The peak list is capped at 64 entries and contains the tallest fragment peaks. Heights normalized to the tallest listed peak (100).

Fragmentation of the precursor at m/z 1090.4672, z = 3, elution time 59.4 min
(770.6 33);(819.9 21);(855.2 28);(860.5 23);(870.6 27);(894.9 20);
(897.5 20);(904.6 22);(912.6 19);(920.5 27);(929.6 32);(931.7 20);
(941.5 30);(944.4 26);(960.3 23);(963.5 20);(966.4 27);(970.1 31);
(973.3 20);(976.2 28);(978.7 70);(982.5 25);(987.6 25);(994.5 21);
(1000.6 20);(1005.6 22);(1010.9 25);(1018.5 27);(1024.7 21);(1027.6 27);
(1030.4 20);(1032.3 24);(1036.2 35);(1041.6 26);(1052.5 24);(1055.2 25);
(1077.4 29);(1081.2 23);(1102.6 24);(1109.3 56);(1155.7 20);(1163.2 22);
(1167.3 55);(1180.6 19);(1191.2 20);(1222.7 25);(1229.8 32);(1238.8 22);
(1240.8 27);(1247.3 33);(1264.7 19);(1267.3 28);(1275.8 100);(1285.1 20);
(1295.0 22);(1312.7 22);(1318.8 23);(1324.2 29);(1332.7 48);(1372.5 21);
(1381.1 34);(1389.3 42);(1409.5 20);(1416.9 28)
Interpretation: ASEGM[Oxidation]NNGC[Carbamidomethyl]DFDVFAVINNNTPEEHRC[Carbamidomethyl]R
Estimated confidence: strong
Mods: oxidation on M5, carbamidomethylation on C9 and carbamidomethylation on C27; Explained intensity: 25%; Cleavages seen: 8 of 27; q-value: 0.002; Source protein: Protein-glutamine gamma-glutamyltransferase 2 (TGM2, A0ABM5G4V5); Organism: Pogona vitticeps; Measured neutral mass: 3268.380 Da; Order not fixed by the main ion series: A1-N6, V13-V16, I17-R28
Fragment assignments: y21²⁺ (1275.8) | y16²⁺ (978.7) | y18²⁺ (1109.3) | y19²⁺ (1167.3) | y22²⁺ (1332.7) | y17²⁺ (1036.2) | y12²⁺ (770.6) | y20²⁺ (1247.3) | y10 or b24-H2O²⁺ (1312.7)

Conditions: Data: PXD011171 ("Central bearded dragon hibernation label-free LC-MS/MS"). Sample source (organism): Pogona vitticeps. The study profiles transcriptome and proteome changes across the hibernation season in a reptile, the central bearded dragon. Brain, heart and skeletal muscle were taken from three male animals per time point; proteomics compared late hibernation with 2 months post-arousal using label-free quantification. Proteolysis was carried out with trypsin. The data come from Orbitrap Fusion Lumos. Low-resolution MS/MS; allow 0.5 m/z on fragment masses.